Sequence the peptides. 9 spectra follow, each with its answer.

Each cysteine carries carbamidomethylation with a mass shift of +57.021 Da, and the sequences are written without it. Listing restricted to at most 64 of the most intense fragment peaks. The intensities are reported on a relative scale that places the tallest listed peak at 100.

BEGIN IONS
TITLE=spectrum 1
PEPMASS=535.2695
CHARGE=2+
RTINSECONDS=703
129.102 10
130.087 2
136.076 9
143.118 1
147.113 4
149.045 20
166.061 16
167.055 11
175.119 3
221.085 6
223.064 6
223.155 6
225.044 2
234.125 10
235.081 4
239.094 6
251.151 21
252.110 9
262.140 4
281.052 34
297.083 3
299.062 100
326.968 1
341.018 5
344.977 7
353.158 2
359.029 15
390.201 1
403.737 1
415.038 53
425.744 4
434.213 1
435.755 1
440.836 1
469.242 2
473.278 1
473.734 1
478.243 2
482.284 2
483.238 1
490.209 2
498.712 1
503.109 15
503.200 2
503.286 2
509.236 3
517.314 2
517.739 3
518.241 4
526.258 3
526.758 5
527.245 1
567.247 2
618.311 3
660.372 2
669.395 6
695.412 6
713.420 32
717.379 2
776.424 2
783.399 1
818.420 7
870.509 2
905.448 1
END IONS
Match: NHTVDIQDK, probability 90%
Monoisotopic mass: 1068.5200 Da | Explained intensity: 13%
Fragment annotation:
- 147.113: y1
- 262.140: y2
- 390.201: y3
- 503.286: y4
- 618.311: y5
- 717.379: y6
- 818.420: y7
- 478.243: y8²⁺
- 252.110: b2
- 353.158: b3
- 567.247: b5
- 129.102: y1-H2O
- 130.087: y1-NH3
- 469.242: y8-H2O²⁺
- 235.081: b2-NH3
- 434.213: b4-H2O
- 526.258: p-H2O²⁺
- 526.758: p-NH3²⁺

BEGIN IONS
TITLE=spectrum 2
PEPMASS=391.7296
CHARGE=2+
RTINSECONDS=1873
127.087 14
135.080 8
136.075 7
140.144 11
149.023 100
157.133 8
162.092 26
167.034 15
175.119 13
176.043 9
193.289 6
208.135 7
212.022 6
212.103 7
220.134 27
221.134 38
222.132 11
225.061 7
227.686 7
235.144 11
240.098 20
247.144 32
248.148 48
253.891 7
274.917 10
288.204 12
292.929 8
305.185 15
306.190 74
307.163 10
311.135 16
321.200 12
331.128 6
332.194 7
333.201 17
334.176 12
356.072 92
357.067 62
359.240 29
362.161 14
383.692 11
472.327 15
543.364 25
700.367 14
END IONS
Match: [-17.0265]-QQALALR, probability 90%
Monoisotopic mass: 781.4446 Da | Explained intensity: 15%
Fragment annotation:
- 175.119: y1
- 288.204: y2
- 359.240: y3
- 472.327: y4
- 543.364: y5
- 240.098: b2
- 311.135: b3
- 212.103: a2

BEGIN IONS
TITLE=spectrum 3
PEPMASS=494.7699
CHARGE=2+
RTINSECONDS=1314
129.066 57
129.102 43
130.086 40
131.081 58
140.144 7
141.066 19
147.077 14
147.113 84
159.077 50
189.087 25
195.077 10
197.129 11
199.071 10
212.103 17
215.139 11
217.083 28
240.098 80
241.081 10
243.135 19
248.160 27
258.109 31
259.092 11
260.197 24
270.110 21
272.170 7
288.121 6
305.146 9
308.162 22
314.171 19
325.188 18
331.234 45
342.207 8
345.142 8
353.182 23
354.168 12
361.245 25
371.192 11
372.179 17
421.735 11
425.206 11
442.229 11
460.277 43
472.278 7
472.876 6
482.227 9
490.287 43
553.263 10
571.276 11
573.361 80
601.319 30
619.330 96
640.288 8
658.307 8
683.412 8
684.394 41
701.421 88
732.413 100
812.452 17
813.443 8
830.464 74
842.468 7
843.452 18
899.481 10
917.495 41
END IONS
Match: ASEQLEAIK, probability 99%
Monoisotopic mass: 987.5237 Da | Explained intensity: 64%
Fragment annotation:
- 147.113: y1
- 260.197: y2
- 331.234: y3
- 460.277: y4
- 573.361: y5
- 701.421: y6
- 830.464: y7
- 917.495: y8
- 159.077: b2
- 288.121: b3
- 658.307: b6
- 129.102: y1-H2O
- 130.086: y1-NH3
- 683.412: y6-H2O
- 684.394: y6-NH3
- 342.207: y6-H2O²⁺
- 812.452: y7-H2O
- 813.443: y7-NH3
- 899.481: y8-H2O
- 141.066: b2-H2O
- 270.110: b3-H2O
- 640.288: b6-H2O
- 131.081: a2
- 189.087: internal SE-CO
- 199.071: internal SE-H2O
- 215.139: internal LE-CO
- 217.083: internal SE
- 240.098: internal EQ-H2O
- 243.135: internal LE
- 258.109: internal EQ
- 314.171: internal LEA
- 345.142: internal SEQ
- 353.182: internal EQL-H2O
- 371.192: internal EQL
- 442.229: internal QLEA

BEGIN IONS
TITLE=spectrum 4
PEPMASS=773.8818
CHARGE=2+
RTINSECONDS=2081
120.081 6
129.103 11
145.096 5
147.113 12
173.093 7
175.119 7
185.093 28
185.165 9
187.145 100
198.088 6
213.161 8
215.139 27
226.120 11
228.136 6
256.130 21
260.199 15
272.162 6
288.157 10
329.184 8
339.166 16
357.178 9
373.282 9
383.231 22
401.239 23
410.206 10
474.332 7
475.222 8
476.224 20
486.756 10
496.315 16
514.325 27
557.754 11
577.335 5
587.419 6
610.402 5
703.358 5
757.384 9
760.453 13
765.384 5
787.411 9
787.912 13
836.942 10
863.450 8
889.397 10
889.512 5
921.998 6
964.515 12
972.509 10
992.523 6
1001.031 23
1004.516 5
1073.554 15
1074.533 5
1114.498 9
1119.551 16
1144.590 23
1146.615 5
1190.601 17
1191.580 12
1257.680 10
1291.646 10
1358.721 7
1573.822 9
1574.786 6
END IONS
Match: [+42.0106]-AAATADDEGSAATILK, probability 99%
Monoisotopic mass: 1545.7522 Da | Explained intensity: 28%
Fragment annotation:
- 147.113: y1
- 260.199: y2
- 373.282: y3
- 474.332: y4
- 760.453: y8
- 889.512: y9
- 1004.516: y10
- 1119.551: y11
- 1190.601: y12
- 1291.646: y13
- 185.093: b2
- 256.130: b3
- 357.178: b4
- 129.103: y1-H2O
- 339.166: b4-H2O
- 410.206: b5-H2O
- 228.136: a3
- 329.184: a4
- 765.384: p-NH3²⁺

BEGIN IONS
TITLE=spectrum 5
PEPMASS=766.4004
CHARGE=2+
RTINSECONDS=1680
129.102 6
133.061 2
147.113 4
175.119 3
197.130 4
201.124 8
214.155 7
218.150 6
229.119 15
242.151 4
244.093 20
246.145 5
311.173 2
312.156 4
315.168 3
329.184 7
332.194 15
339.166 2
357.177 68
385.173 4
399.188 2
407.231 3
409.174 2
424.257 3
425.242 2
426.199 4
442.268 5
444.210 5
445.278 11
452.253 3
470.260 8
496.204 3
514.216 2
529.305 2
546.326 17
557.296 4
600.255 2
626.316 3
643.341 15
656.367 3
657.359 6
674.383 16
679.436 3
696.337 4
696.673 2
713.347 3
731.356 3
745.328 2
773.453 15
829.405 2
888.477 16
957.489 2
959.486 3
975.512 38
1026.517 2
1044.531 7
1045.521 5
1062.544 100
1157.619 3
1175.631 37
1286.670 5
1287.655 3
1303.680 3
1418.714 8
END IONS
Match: IDQLSSDVQTLNAK, probability 99%
Monoisotopic mass: 1530.7890 Da | Explained intensity: 86%
Fragment annotation:
- 147.113: y1
- 218.150: y2
- 332.194: y3
- 445.278: y4
- 546.326: y5
- 674.383: y6
- 773.453: y7
- 888.477: y8
- 975.512: y9
- 1062.544: y10
- 1175.631: y11
- 1303.680: y12
- 1418.714: y13
- 229.119: b2
- 357.177: b3
- 470.260: b4
- 557.296: b5
- 129.102: y1-H2O
- 315.168: y3-NH3
- 529.305: y5-NH3
- 657.359: y6-NH3
- 1044.531: y10-H2O
- 1045.521: y10-NH3
- 1157.619: y11-H2O
- 1286.670: y12-NH3
- 643.341: y12-H2O²⁺
- 339.166: b3-H2O
- 452.253: b4-H2O
- 626.316: b6-H2O
- 201.124: a2
- 329.184: a3
- 442.268: a4
- 214.155: internal QL-CO
- 242.151: internal QL
- 244.093: internal DQ
- 444.210: internal DQLS

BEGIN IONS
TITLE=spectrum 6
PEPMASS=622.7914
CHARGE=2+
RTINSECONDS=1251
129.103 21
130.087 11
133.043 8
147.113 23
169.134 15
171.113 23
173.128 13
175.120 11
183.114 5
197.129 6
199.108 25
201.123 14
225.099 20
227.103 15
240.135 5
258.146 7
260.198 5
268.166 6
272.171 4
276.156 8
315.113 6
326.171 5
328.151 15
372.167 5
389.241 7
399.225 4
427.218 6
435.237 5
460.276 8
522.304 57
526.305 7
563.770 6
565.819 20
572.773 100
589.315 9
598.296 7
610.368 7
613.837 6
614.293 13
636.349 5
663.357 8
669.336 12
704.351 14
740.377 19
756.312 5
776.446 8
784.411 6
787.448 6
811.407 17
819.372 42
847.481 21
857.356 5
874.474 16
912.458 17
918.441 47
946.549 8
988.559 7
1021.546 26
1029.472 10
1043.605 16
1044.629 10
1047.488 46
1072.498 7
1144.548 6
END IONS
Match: ATCTAAAYYPR, probability 90%
Monoisotopic mass: 1243.5656 Da | Explained intensity: 12%
Fragment annotation:
- 175.120: y1
- 272.171: y2
- 435.237: y3
- 598.296: y4
- 669.336: y5
- 740.377: y6
- 811.407: y7
- 912.458: y8
- 1072.498: y9
- 315.113: b3-H2O
- 133.043: immonium C(cam)

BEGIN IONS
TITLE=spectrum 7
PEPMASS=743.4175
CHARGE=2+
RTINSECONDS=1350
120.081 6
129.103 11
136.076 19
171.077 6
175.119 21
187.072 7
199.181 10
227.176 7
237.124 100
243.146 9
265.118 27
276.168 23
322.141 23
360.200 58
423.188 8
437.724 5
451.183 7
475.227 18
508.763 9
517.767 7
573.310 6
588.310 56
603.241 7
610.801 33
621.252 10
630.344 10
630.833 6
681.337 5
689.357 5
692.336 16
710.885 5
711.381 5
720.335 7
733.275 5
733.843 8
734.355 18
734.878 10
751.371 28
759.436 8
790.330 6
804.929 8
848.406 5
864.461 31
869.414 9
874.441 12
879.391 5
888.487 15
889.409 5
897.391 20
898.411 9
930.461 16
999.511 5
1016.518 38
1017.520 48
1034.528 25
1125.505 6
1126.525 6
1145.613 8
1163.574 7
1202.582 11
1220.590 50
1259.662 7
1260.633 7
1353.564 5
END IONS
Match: LINKEEAVVVDTR, probability 99%
Monoisotopic mass: 1484.8199 Da | Explained intensity: 17%
Fragment annotation:
- 175.119: y1
- 276.168: y2
- 759.436: y7
- 888.487: y8
- 1017.520: y9
- 1145.613: y10
- 573.310: y10²⁺
- 1259.662: y11
- 630.344: y11²⁺
- 227.176: b2
- 999.511: y9-H2O
- 199.181: a2

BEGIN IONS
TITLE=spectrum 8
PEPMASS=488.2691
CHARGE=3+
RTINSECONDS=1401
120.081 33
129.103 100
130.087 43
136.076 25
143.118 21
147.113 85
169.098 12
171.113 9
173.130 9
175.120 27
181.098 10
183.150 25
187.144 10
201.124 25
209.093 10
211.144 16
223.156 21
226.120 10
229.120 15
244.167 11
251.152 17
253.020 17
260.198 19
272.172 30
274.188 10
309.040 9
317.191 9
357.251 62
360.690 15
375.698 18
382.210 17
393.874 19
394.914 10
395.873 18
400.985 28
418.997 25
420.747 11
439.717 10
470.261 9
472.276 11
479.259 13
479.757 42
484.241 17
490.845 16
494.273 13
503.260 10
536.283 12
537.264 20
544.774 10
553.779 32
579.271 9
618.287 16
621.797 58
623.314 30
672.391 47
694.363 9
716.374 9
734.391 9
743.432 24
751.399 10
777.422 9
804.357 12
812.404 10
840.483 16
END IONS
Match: HIKDEPASLDPIK, probability 99%
Monoisotopic mass: 1461.7827 Da | Explained intensity: 44%
Fragment annotation:
- 147.113: y1
- 260.198: y2
- 357.251: y3
- 472.276: y4
- 672.391: y6
- 743.432: y7
- 840.483: y8
- 420.747: y8²⁺
- 251.152: b2
- 494.273: b4
- 623.314: b5
- 360.690: b6²⁺
- 439.717: b8²⁺
- 553.779: b10²⁺
- 129.103: y1-H2O
- 130.087: y1-NH3
- 544.774: b10-H2O²⁺
- 223.156: a2
- 484.241: internal PASLD

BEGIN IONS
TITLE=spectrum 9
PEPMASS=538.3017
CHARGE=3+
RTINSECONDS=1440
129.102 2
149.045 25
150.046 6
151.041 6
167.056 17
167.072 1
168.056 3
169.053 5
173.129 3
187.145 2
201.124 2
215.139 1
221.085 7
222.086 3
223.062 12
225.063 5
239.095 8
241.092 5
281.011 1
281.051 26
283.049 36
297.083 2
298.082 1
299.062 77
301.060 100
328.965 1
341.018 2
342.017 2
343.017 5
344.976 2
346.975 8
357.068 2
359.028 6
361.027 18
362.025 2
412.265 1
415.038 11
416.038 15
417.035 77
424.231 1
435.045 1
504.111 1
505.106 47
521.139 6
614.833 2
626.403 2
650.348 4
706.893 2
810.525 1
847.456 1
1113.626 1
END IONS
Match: VTIADSDTALTLHKK, probability 90%
Monoisotopic mass: 1611.8832 Da | Explained intensity: 3%
Fragment annotation:
- 412.265: y3
- 626.403: y5
- 810.525: y7
- 1113.626: y10
- 614.833: y11²⁺
- 650.348: y12²⁺
- 706.893: y13²⁺
- 201.124: b2
- 129.102: y1-H2O
- 173.129: a2

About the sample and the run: Digest: trypsin. Fragmentation was carried out by HCD, with LTQ Orbitrap Elite as the instrument.